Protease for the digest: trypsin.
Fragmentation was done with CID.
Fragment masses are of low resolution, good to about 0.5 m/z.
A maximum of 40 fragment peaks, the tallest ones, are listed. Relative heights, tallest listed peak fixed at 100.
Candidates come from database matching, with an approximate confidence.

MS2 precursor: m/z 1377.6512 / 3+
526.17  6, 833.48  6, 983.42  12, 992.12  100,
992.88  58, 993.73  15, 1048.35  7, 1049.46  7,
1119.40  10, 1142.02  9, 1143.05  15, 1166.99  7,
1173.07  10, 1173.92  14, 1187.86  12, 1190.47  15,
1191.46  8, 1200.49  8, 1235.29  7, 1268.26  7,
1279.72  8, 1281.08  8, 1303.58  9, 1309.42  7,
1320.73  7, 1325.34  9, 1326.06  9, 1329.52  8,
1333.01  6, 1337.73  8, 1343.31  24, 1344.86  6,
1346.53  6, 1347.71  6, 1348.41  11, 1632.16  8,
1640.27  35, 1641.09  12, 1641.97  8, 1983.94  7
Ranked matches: {"(pyro)-QAFLQGPKPGQQDPVLVSC(cam)DGSASC(cam)TVVEC(cam)ELREMVR": "low"}
Measured neutral mass: 4129.932 Da
Peak annotations: {"992.12": "y17++", "1173.07": "y20++", "1173.92": "b23-H2O++ or b23-NH3++", "1187.86": "y32+++", "1268.26": "y34+++", "1303.58": "y10-NH3", "1320.73": "y10"}